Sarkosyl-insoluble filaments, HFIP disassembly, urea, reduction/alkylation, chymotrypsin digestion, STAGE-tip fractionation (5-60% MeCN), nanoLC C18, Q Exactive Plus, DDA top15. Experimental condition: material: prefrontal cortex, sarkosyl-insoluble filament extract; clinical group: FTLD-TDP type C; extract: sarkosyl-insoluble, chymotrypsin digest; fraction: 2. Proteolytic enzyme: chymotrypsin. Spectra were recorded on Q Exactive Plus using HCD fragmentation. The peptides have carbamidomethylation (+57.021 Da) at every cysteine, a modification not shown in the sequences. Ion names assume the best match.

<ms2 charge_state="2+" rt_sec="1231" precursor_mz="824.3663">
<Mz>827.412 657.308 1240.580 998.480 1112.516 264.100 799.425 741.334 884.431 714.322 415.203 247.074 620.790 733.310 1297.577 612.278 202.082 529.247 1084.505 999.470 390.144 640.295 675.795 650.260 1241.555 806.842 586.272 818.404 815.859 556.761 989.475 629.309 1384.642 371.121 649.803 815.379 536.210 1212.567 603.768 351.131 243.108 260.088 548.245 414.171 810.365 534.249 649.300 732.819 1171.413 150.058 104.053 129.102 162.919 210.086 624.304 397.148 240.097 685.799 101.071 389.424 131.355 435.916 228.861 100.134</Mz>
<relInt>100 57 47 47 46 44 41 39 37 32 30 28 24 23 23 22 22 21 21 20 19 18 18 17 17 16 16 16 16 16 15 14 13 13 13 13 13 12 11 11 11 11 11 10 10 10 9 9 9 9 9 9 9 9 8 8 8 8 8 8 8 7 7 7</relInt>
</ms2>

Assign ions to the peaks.
y1 +M	150.058
y2 +N	264.100
y3 +S	351.131
y5 +QG	536.210
y6 +N	650.260
b4	415.203
b6 +GG	529.247
b7 +G	586.272
b8 +A	657.308
b9 +G	714.322
b10 +L	827.412
b11 +G	884.431
b12 +N	998.480
b13 +N	1112.516
b13²⁺	556.761
b14 +Q	1240.580
b14²⁺	620.790
b15 +G	1297.577
b15²⁺	649.300
b16 +S	1384.642
y2-NH3	247.074
y4-H2O	390.144
b13-NH3²⁺	548.245
b14-NH3²⁺	612.278
b15-H2O²⁺	640.295
b17-NH3²⁺	741.334
a8	629.309
p-NH3²⁺	815.859
internal-NS	202.082
internal-NQ	243.108
internal-GNNQ	414.171
immonium Q	101.071
immonium M	104.053
b15²⁺ M+1	649.803

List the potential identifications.
- GNSRGGGAGLGNNQGSNM: 99%

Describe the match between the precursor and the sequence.
m/z (calc) = 824.3662; error = +0.1 ppm.

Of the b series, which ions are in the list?
b4, b6, b7, b8, b9, b10, b11, b12, b13, b14, b15 and b16.

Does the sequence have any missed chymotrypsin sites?
No cut occurred after L10, so the count is 1.